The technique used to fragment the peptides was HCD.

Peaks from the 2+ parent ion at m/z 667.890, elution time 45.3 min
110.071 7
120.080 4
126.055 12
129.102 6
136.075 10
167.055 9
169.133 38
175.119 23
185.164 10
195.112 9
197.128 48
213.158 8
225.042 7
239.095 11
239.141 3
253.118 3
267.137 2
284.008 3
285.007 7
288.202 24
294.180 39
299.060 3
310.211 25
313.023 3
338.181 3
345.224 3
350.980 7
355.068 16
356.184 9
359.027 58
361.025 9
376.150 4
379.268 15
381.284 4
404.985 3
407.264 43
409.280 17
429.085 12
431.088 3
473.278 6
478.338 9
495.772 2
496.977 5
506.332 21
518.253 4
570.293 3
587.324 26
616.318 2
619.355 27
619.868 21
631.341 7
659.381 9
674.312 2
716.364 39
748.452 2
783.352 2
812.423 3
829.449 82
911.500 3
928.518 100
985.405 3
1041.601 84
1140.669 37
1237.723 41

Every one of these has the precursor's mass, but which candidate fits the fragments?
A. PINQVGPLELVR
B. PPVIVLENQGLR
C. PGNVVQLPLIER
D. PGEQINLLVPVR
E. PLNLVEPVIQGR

B = PPVIVLENQGLR.

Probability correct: 99%
Ions assigned:
- y(8), 928.518
- y(9), 1041.601
- y(7), 829.449
- internal PV, 197.128
- b(4), 407.264
- y(11), 1237.723
- b(3), 294.180
- y(6), 716.364
- internal PV-CO, 169.133
- y(10), 1140.669
- y(5), 587.324
- internal PVI, 310.211
- y(2), 288.202
- y(1), 175.119
- b(5), 506.332
- internal PVIV, 409.280
- a(4), 379.268
- internal VI-CO, 185.164
- b(2), 195.112
- a(5), 478.338
- parent-NH3 2+, 659.381
- internal VI, 213.158
- y(4), 473.278
- y(5)-NH3, 570.293
- y(7)-NH3, 812.423
- y(3), 345.224
- y(8)-NH3, 911.500
- b(7), 748.452